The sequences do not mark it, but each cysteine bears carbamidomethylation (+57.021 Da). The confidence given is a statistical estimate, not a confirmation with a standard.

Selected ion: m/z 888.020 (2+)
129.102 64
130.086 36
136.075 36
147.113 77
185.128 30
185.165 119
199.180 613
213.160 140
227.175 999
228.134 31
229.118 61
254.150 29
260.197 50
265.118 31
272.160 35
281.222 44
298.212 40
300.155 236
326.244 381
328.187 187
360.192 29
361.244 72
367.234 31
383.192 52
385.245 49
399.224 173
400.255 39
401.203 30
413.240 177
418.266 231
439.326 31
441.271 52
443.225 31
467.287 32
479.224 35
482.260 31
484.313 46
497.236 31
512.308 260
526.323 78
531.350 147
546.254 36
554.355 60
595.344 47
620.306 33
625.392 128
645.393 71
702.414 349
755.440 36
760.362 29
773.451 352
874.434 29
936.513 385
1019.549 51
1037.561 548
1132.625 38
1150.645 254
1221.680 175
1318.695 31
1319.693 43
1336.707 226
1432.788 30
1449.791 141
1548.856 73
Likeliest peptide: IIVLDALTYAGNLGTIK
Assignment confidence: confident, 99%
Other contenders: n/a
Modifications: none
Molecular formula: C82H139N19O24
Monoisotopic mass: 1774.0240 Da
Share of listed intensity explained: 88%
Bonds covered: 15 of 16
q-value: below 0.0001
Peak annotations:
147.113: y1
260.197: y2
361.244: y3
418.266: y4
531.350: y5
645.393: y6
702.414: y7
773.451: y8
936.513: y9
1037.561: y10
1150.645: y11
1221.680: y12
1336.707: y13
1449.791: y14
1548.856: y15
227.175: b2
326.244: b3
439.326: b4
554.355: b5
625.392: b6
129.102: y1-H2O
130.086: y1-NH3
400.255: y4-H2O
755.440: y8-H2O
1019.549: y10-H2O
1132.625: y11-H2O
1318.695: y13-H2O
1319.693: y13-NH3
199.180: a2
185.128: internal AL
185.165: internal IV-CO
213.160: internal IV
228.134: internal NL
229.118: internal LD
254.150: internal LGT-H2O
265.118: internal TY
272.160: internal LGT
300.155: internal LDA
328.187: internal VLD
385.245: internal LGTI
399.224: internal VLDA
401.203: internal DALT
413.240: internal LDAL
441.271: internal IVLD
136.075: imm. Y

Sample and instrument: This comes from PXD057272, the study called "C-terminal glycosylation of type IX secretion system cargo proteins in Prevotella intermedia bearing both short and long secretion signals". Species: Prevotella intermedia ATCC 25611 = DSM 20706. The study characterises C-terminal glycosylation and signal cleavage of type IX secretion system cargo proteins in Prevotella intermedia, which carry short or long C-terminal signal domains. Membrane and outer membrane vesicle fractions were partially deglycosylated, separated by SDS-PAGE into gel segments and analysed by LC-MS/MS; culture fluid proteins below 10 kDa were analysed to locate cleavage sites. Sample details: strain: ATCC 25611; medium: brain-heart infusion and tryptic soy broth with hemin, vitamin K and cysteine; time: 24 h growth. Digestion enzyme: trypsin. Acquisition instrument: Orbitrap Fusion Lumos.